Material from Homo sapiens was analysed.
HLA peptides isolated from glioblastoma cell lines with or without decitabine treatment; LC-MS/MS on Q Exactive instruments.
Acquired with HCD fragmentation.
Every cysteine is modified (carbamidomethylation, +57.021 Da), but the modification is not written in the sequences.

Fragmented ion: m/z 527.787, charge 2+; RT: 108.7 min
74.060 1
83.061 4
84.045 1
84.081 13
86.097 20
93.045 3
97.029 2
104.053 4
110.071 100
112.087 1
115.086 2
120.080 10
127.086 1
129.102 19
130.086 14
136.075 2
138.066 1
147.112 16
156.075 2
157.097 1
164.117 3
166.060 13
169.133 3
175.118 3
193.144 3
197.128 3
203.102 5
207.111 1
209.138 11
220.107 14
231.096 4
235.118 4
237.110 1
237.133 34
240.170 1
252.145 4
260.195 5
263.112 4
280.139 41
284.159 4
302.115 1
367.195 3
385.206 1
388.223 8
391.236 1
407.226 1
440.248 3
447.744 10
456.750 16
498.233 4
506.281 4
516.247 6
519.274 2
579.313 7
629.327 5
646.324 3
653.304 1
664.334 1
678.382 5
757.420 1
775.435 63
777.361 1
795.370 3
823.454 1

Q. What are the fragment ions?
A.
* 74.06 = imm. T
* 84.08 = imm. K-NH3
* 86.10 = imm. L/I
* 104.05 = imm. M
* 110.07 = imm. H
* 115.09 = a1
* 129.10 = y1-H2O
* 130.09 = y1-NH3
* 147.11 = y1
* 169.13 = int(PV-CO)
* 197.13 = int(PV)
* 235.12 = int(HP)
* 252.15 = a2
* 260.20 = y2
* 280.14 = b2
* 284.16 = int(PVS)
* 385.21 = int(PVST)
* 388.22 = y7++
* 391.24 = y3
* 447.74 = y8-H2O++
* 456.75 = y8++
* 516.25 = int(PVSTM)
* 519.27 = p-NH3++
* 579.31 = y5
* 629.33 = int(PVSTMI)
* 646.32 = b6-H2O
* 664.33 = b6
* 678.38 = y6
* 757.42 = y7-H2O
* 775.44 = y7
* 777.36 = b7-H2O
* 795.37 = b7

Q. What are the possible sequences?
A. [Carbamyl]-VHPVSTMIK
Conf.: 99%
Lower-ranked matches: none

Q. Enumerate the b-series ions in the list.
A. b2, b6 and b7.

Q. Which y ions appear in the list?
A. y1, y2, y3, y5, y6, y7 and y8.

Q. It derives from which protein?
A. L-lactate dehydrogenase A chain (LDHA, P00338), residues 270 to 278.

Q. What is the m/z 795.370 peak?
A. m/z 795.370 is labelled b7, which refers to the first 7 residues (VHPVSTM), charge 1+.